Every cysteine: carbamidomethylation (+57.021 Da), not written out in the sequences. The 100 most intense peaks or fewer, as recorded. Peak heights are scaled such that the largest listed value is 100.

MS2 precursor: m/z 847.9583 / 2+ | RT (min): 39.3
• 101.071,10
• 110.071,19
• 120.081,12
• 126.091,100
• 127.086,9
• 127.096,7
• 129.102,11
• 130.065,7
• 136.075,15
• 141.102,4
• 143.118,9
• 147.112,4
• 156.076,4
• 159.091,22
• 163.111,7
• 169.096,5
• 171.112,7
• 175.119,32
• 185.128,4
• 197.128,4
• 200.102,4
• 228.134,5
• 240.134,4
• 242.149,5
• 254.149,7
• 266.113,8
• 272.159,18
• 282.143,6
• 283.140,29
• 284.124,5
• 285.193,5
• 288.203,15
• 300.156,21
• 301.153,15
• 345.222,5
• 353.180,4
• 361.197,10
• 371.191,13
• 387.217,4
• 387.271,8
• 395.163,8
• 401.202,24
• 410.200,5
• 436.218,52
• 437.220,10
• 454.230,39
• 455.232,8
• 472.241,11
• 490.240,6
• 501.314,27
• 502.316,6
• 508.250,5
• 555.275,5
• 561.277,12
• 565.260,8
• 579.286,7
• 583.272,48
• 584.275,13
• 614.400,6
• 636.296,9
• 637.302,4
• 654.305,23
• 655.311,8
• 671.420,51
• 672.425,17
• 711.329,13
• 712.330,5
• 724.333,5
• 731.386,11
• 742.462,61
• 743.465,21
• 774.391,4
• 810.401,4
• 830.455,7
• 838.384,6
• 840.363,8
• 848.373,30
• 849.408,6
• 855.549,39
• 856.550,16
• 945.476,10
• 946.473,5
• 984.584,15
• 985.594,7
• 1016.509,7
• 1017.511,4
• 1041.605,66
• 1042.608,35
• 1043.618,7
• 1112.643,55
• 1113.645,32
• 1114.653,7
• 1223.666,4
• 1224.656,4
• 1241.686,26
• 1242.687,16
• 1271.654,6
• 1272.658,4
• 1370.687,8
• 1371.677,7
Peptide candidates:
* [-17.0265]-QATK[+42.0106]EAGEIAGLNVLR [high, 99%]
Theoretical neutral mass: 1693.8999 Da
Explained intensity: 74%
Cleavages seen: 13 of 15
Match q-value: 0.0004
Protein: Chaperone protein DnaK (dnaK, Q05558)
Residues: 128-143
Protein's organism: Streptomyces coelicolor
Residues whose order the peaks leave open: Q1-T3
Assigned peaks: 175.119 y1; 288.203 y2; 387.271 y3; 501.314 y4; 614.400 y5; 671.420 y6; 742.462 y7; 855.549 y8; 984.584 y9; 1041.605 y10; 1112.643 y11; 1241.686 y12; 284.124 b3; 454.230 b4; 583.272 b5; 654.305 b6; 711.329 b7; 1223.666 y12-18; 266.113 b3-18; 436.218 b4-18; 565.260 b5-18; 636.296 b6-18; 555.275 a5; 171.112 internal GL; 185.128 internal IA; 228.134 internal LN; 242.149 internal IAG; 254.149 internal TK[+42.0106]-18; 272.159 internal TK[+42.0106]; 282.143 internal K[+42.0106]E-18; 300.156 internal K[+42.0106]E; 353.180 internal K[+42.0106]EA-18; 371.191 internal K[+42.0106]EA; 401.202 internal TK[+42.0106]E; 472.241 internal ATK[+42.0106]E; 101.071 Imm-Q; 126.091 Imm-K(ac)-17; 143.118 Imm-K(ac); 127.096 Imm-K(ac)-17 13C; 437.220 b4-18 13C; 455.232 b4 13C; 502.316 y4 13C; 584.275 b5 13C; 637.302 b6-18 13C; 655.311 b6 13C; 672.425 y6 13C; 712.330 b7 13C; 743.465 y7 13C; 856.550 y8 13C; 985.594 y9 13C; 1042.608 y10 13C; 1043.618 y10 13C2; 1113.645 y11 13C; 1114.653 y11 13C2; 1242.687 y12 13C

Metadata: The sample under study is from Streptomyces coelicolor. Mycelium from TSB with 50 mM glucose was lysed in urea buffer with deacetylase inhibitors, TCA-precipitated and trypsin-digested. Acetyl- or succinyl-lysine peptides were enriched with antibody beads and run by nanoLC-MS/MS, data-dependent top 20, on a Q Exactive Orbitrap. Sample details: strain: M145; material: mycelium cells; medium: TSB with 50 mM glucose; time: log phase, 2 days. The protease here was trypsin. Note that the data were acquired on Q Exactive HF-X with HCD fragmentation.